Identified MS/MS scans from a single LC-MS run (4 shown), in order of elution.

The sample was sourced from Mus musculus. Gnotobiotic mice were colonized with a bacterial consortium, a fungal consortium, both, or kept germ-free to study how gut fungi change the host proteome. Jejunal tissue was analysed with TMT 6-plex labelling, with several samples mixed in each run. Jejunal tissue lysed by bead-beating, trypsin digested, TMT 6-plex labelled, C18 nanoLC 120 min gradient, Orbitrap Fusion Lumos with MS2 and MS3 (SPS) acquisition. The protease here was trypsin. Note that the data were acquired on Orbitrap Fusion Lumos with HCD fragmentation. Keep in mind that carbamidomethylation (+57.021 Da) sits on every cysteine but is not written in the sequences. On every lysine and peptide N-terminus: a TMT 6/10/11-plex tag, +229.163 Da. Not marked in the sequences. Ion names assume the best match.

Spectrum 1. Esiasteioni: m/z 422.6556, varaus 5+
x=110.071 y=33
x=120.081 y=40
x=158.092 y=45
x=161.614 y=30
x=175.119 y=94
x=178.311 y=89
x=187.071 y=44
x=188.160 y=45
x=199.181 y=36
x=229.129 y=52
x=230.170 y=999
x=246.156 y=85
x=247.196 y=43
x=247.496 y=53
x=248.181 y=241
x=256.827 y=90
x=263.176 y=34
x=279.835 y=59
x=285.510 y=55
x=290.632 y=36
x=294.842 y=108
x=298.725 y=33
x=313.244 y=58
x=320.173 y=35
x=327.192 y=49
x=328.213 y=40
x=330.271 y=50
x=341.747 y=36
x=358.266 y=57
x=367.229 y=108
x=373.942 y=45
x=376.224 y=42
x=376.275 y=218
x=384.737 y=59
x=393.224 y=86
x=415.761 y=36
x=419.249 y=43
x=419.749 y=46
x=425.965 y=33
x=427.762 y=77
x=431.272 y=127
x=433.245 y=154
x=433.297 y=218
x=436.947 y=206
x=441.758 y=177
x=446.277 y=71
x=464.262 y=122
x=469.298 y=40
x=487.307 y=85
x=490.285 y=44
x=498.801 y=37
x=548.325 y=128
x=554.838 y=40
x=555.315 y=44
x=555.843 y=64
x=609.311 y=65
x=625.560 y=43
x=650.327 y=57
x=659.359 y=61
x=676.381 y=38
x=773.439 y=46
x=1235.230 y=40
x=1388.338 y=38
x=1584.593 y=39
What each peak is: 230.170 cleaved tag | 433.297 y2 | 376.275 y1 | 441.758 b5^2+ | 433.245 b5-NH3^2+ | 548.325 y3 | 294.842 b5^3+ | 256.827 b4^3+ | 446.277 b7^3+ | 659.359 y4-NH3 | 384.737 b4^2+ | 358.266 y1-H2O | 327.192 b6^3+ | 773.439 y5 | 490.285 b6^2+ | 419.249 prec-NH3^5+ | 376.224 b4-NH3^2+ | 676.381 y4 | 263.176 b2-NH3^2+
Best hit: RRPENPKPQDGK (95%)
Modified residues: only the fixed ones
Intensity explained: 48%
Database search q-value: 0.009
From protein: Y-box-binding protein 1 (Ybx1, P62960)

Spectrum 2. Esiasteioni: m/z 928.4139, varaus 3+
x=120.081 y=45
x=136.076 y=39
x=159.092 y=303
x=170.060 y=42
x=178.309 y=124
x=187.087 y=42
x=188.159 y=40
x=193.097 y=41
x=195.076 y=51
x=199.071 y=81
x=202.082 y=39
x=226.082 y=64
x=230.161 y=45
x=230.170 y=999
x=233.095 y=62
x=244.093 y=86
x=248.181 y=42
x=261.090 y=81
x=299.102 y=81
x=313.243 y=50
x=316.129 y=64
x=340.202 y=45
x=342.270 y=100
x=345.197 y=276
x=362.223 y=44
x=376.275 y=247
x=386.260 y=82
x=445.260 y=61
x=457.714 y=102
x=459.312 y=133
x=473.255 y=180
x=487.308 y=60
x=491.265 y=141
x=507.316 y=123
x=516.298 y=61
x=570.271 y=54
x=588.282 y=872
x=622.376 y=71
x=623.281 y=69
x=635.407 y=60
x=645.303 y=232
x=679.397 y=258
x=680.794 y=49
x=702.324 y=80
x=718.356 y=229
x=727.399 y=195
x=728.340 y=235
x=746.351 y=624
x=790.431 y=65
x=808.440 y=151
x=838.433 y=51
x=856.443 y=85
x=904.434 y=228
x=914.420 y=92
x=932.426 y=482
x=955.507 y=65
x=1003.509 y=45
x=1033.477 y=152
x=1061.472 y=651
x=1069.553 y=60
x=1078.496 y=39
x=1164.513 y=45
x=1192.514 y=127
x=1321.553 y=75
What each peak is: 230.170 cleaved tag | 159.092 imm(W) | 345.197 b1 | 376.275 y1 | 728.340 b5-NH3 | 727.399 y4 | 473.255 b2 | 507.316 y2 | 914.420 b6-NH3 | 856.443 y5 | 445.260 a2 | 570.271 b3-NH3 | 838.433 y5-H2O | 120.081 imm(F) | 1003.509 y6 | 136.076 imm(Y)
Best hit: DQNGTWEM[Oxidation]ESNENFEGYMK (90%)
Modified residues: oxidation on M8
Intensity explained: 32%
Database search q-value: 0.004
From protein: Retinol-binding protein 2 (Rbp2, Q08652)

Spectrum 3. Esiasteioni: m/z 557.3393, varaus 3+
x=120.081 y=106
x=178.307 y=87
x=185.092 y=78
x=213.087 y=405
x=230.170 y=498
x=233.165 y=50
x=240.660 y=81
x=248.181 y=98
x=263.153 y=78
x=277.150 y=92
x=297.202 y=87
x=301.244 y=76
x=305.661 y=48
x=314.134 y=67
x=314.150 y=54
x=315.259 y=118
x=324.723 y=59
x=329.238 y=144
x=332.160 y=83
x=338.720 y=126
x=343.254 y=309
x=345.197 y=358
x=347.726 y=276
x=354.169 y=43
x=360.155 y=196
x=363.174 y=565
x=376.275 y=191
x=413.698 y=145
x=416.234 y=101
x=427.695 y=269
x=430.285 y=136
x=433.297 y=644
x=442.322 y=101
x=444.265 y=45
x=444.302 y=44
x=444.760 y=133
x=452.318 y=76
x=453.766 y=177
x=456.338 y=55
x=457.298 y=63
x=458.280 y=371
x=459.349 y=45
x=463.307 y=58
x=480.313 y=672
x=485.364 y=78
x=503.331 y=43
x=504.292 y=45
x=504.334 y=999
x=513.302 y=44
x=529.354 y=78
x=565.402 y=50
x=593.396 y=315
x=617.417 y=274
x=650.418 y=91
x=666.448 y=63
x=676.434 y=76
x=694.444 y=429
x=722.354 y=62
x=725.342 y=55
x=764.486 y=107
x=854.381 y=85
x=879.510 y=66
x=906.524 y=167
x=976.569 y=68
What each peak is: 504.334 y3 | 480.313 b2 | 433.297 y2 | 230.170 cleaved tag | 694.444 b4 | 213.087 internal-PD | 593.396 b3 | 343.254 b1 | 347.726 b4^2+ | 617.417 y4 | 360.155 internal-PDF | 376.275 y1 | 453.766 b6^2+ | 906.524 b6 | 444.760 b6-H2O^2+ | 338.720 b4-H2O^2+ | 315.259 a1 | 764.486 y5 | 120.081 imm(F) | 297.202 b3^2+ | 240.660 b2^2+ | 185.092 internal-PD-CO | 452.318 a2 | 676.434 b4-H2O | 976.569 y7 | 314.134 internal-TPD | 879.510 y6 | 666.448 a4 | 565.402 a3
Best hit: IHLTPDFLAGK (99%)
Modified residues: only the fixed ones
Intensity explained: 64%
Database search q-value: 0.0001
From protein: Calcium-activated chloride channel regulator 1 (Clca1, Q9D7Z6)

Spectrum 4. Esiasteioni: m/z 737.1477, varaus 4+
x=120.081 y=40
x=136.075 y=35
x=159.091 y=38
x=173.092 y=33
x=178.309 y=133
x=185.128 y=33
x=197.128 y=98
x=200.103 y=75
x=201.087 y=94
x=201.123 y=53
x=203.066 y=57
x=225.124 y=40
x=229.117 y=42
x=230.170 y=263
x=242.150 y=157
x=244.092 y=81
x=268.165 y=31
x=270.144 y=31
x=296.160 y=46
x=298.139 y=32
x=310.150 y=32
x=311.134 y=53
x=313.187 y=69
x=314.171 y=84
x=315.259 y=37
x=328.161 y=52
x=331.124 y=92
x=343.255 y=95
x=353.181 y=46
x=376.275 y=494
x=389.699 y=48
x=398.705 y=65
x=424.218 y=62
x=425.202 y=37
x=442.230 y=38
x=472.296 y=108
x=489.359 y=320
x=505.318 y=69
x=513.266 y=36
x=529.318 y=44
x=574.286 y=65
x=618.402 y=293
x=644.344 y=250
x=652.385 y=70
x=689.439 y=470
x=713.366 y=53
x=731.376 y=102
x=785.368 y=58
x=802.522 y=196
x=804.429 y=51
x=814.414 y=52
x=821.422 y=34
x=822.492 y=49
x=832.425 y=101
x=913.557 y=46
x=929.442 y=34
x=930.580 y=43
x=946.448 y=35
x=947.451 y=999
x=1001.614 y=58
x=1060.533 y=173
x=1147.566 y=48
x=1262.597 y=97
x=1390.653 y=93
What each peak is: 947.451 b7 | 376.275 y1 | 689.439 y4 | 489.359 y2 | 618.402 y3 | 230.170 cleaved tag | 644.344 b4 | 802.522 y5 | 1060.533 b8 | 242.150 internal-QI | 472.296 b2 | 731.376 b5 | 832.425 b6 | 1262.597 b10 | 343.255 b1 | 201.087 internal-AE | 1390.653 b11 | 331.124 internal-SDQ | 314.171 internal-IAE | 244.092 internal-DQ | 200.103 internal-QA | 313.187 internal-QIA | 1001.614 y7 | 203.066 internal-DS | 713.366 b5-H2O | 201.123 internal-LS | 814.414 b6-H2O | 328.161 internal-QAQ | 804.429 a6 | 1147.566 b9 | 913.557 y6-NH3 | 296.160 internal-IAE-H2O | 529.318 b3 | 930.580 y6 | 229.117 internal-DL | 442.230 internal-QIAE | 315.259 a1 | 929.442 b7-H2O | 173.092 internal-AE-CO | 185.128 internal-IA
Best hit: LEGDSTDLSDQIAELQAQIAELK (99%)
Modified residues: only the fixed ones
Intensity explained: 82%
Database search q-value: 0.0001
From protein: Myosin-9 (Myh9, Q8VDD5)